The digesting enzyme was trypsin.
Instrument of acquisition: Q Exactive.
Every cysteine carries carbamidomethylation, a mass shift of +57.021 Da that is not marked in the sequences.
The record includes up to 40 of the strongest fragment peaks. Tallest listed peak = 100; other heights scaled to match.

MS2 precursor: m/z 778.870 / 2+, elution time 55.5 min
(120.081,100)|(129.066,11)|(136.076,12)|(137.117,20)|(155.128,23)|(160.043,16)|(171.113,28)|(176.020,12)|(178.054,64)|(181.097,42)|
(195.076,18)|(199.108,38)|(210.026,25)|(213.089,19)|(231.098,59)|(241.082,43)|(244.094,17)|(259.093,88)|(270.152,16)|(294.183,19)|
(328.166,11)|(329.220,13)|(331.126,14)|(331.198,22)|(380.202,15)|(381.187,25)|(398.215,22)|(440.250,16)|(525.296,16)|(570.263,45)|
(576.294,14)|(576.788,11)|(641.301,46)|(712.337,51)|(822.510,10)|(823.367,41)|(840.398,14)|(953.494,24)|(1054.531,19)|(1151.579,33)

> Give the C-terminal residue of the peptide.
Lysine (K)

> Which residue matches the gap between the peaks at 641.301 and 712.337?
The observed gap, 71.036, agrees with the residue mass of alanine (A), 71.037.

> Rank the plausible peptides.
EEFPTLQAAGDQDK(+8) [0.99]

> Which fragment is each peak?
155.128 y1+, 270.152 y2+, 398.215 y3+, 570.263 y5+, 641.301 y6+, 712.337 y7+, 840.398 y8+, 1054.531 y10+, 1151.579 y11+, 576.294 y11++, 259.093 b2+, 137.117 y1-H2O+, 380.202 y3-H2O+, 381.187 y3-NH3+, 823.367 y8-NH3+, 241.082 b2-H2O+, 231.098 a2+, 129.066 internal AG, 171.113 internal PT-CO, 181.097 internal PT-H2O, 199.108 internal PT, 244.094 internal DQ, 440.250 internal PTLQ, 120.081 immonium F

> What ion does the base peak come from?
At m/z 120.081: immonium F, corresponding to the immonium ion of phenylalanine.

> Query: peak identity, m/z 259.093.
Ion: b2+. m/z: 259.093. Corresponds to the first 2 residues (EE), charge 1+.